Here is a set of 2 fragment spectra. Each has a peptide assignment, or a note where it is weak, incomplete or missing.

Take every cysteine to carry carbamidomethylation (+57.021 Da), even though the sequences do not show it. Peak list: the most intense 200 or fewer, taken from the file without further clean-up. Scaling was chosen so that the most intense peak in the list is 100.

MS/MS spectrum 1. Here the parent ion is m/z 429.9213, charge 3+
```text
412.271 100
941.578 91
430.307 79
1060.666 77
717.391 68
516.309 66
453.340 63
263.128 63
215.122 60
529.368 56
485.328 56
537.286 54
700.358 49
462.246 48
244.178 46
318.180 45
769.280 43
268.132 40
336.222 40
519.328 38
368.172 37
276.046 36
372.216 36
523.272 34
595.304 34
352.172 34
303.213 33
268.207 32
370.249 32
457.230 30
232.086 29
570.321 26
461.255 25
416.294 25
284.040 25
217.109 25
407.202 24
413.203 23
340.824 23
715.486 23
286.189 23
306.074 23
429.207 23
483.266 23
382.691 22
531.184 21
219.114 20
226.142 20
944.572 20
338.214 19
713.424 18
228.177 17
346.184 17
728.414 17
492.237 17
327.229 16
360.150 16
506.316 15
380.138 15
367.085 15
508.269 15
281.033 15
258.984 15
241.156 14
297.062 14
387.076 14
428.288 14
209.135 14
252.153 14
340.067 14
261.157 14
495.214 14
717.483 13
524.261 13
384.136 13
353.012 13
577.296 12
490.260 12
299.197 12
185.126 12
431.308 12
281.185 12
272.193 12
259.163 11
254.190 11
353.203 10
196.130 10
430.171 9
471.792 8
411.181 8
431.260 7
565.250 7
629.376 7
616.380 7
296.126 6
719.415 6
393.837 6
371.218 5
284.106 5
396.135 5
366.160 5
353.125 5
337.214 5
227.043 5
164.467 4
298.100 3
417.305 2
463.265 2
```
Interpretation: no reliable match

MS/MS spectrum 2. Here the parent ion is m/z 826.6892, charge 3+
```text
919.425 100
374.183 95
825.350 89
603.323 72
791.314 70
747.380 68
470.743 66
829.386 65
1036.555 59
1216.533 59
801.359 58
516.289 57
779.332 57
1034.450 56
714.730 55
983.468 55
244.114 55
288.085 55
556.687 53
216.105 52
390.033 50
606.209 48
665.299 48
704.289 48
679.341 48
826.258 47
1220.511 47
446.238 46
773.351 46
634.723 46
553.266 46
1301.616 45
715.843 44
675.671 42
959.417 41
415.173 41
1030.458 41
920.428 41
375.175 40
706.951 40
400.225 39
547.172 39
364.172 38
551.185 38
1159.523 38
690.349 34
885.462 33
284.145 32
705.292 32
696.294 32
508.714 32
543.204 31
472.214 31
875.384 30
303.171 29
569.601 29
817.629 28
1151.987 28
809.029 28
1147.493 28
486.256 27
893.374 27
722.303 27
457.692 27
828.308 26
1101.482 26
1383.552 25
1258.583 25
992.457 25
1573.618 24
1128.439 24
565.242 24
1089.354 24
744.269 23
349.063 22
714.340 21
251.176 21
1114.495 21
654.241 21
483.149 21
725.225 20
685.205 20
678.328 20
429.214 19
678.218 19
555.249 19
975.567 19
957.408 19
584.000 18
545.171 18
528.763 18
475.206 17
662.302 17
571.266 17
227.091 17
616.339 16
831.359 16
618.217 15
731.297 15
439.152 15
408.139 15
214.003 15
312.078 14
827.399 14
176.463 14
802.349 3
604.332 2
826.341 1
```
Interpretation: SAGAEEREEGEIADDGDGSSAAAAGR
Estimated confidence: 90%
Competing matches: nothing close
Annotated peaks: 508.71: b10^2+, 516.29: y6, 603.32: y7, 604.33: y7 iso1, 665.30: b13^2+, 690.35: y8, 747.38: y9, 919.43: y11, 920.43: y11 iso1, 959.42: b9, 1034.45: y12, 1128.44: b11-17, 1151.99: y24-17^2+, 1220.51: y14

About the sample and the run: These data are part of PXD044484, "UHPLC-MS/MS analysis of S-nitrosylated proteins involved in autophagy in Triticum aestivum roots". Sample origin: Triticum aestivum. Conditions of this sample: strain: Kazanskaya Yubileinaya; material: root tips; extract: water-soluble proteins, in-gel trypsin digest of excised gel band. Protein digestion was performed with trypsin. Instrument: timsTOF Pro 2.